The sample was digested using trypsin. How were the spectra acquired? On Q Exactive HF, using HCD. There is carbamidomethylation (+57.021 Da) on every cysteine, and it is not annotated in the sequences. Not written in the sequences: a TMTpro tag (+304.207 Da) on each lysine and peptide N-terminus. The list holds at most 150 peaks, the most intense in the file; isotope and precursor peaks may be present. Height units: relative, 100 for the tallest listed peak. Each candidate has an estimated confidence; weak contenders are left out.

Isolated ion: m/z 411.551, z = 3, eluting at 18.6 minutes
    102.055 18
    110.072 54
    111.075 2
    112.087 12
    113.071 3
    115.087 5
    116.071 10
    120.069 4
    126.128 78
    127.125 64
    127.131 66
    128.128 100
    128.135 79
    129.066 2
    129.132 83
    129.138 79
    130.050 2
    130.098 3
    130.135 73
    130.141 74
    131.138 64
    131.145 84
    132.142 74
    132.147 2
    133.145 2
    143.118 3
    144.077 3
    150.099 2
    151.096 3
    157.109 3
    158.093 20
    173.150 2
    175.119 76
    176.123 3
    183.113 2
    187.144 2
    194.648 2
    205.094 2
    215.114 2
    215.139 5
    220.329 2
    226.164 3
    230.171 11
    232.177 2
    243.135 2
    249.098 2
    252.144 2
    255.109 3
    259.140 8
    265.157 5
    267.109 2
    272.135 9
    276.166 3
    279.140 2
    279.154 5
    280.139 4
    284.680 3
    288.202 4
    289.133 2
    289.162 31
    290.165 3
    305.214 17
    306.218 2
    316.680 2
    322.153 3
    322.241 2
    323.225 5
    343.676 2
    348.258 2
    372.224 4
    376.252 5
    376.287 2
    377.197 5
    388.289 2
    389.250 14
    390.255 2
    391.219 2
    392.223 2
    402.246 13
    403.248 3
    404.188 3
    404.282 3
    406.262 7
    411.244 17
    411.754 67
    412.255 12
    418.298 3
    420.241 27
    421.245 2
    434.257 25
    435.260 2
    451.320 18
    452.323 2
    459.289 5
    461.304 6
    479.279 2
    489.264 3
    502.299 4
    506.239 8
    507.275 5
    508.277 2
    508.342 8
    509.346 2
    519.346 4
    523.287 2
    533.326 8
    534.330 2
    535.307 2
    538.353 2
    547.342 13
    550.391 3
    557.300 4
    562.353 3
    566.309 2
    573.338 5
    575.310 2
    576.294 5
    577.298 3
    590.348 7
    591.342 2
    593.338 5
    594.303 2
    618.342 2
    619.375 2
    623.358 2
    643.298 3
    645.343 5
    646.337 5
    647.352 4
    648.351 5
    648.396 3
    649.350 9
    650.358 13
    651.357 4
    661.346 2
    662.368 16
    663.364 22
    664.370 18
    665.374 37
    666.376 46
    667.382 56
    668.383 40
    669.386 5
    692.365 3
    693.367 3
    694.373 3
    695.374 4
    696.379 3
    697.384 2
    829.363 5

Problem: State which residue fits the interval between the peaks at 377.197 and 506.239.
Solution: The gap amounts to 129.042; the matching residue is glutamate (E) at residue mass 129.043.

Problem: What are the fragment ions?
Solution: 175.119 [y1 +R] | 377.197 [y3 +AM] | 506.239 [y4 +E] | 643.298 [y5 +H] | 322.153 [y5²⁺] | 829.363 [y7 +GE] | 404.282 [b1 +V] | 461.304 [b2 +G] | 590.348 [b3 +E] | 157.109 [y1-H2O] | 158.093 [y1-NH3] | 289.133 [y2-NH3] | 376.287 [a1] | 562.353 [a3] | 102.055 [imm(E)] | 110.072 [imm(H)] | 112.087 [imm(R-NH3)] | 305.214 [intact tag] | 126.128 [reporter] | 127.125 [reporter] | 127.131 [reporter] | 128.128 [reporter] | 128.135 [reporter] | 129.132 [reporter] | 129.138 [reporter] | 130.135 [reporter] | 130.141 [reporter] | 131.138 [reporter] | 131.145 [reporter] | 132.142 [reporter] | 132.147 [reporter] | 133.145 [reporter] | 111.075 [imm(H) 13C] | 176.123 [y1 13C] | 306.218 [intact tag 13C]

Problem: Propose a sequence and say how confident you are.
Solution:
  VGEHEAMR, 98%

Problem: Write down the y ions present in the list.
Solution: y1, y3, y4, y5 and y7.

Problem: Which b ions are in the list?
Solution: b1, b2 and b3.